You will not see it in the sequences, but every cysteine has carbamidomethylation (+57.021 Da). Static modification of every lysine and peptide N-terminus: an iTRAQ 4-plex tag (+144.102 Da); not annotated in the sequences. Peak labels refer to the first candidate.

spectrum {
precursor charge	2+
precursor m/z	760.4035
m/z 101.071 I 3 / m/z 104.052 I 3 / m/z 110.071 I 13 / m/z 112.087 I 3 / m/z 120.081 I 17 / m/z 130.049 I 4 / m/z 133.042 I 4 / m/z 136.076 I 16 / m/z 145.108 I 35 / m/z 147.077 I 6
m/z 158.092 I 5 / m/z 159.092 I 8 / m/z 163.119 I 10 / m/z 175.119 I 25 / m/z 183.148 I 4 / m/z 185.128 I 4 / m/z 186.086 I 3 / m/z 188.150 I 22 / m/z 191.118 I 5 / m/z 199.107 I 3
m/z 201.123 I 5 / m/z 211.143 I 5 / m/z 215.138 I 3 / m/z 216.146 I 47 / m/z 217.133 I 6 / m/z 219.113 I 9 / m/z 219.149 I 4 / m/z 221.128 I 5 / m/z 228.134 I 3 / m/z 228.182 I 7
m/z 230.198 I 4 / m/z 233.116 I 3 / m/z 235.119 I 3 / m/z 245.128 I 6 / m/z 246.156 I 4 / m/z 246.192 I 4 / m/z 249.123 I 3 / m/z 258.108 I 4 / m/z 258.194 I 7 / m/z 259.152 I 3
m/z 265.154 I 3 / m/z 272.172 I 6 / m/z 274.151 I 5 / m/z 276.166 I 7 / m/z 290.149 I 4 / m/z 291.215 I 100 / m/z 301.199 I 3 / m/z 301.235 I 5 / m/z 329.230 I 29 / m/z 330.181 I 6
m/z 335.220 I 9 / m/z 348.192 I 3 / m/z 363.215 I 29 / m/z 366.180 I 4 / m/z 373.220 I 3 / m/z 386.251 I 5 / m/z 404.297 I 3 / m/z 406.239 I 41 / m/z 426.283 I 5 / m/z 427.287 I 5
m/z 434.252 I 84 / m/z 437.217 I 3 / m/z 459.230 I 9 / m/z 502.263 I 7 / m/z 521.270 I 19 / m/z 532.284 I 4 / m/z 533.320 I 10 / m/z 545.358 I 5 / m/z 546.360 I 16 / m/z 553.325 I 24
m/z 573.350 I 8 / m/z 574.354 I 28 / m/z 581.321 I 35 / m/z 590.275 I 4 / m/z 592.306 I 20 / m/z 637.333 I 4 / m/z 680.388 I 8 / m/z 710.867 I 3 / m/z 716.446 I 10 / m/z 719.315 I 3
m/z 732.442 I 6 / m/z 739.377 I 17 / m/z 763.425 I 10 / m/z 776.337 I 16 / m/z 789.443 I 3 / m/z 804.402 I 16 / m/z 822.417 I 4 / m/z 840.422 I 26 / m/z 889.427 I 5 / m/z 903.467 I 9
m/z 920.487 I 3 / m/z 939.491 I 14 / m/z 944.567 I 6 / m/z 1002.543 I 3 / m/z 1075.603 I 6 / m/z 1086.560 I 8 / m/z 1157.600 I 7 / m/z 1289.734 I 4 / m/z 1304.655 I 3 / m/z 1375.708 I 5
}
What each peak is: y1 291.22, y2 406.24, y3 521.27, y4 592.31, y5 739.38, y6 840.42, y7 939.49, y8 1086.56, y9 1157.60, y10 1304.66, b1 216.15, b2 363.22, b3 434.25, b4 581.32, b5 680.39, y6-H2O 822.42, b6-H2O 763.43, a1 188.15, a2 335.22, a4 553.33, int FA-CO 191.12, int VT 201.12, int FA 219.11, int TF-CO 221.13, int TF 249.12, int FVT-H2O 330.18, int FVT 348.19, int FAF 366.18, imm. F 120.08, tag ion 145.11
Candidate: AFAFVTFADDK
Posterior probability: 0.99
Chemical formula: C67[13C]6H106N14[15N]2O19; Monoisotopic mass: 1518.7962 Da; Error: -2.5 ppm; Intensity explained: 57%; Backbone bonds with an ion: 10 of 10; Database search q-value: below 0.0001; Measured neutral mass: 1518.792 Da

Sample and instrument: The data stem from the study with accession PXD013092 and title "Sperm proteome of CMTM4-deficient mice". The specimen is from Mus musculus. Sample conditions: material: sperm; itraq mix: Cmtm4 knockout and wild type. Proteins were cut into peptides with trypsin. These spectra were measured on Q Exactive.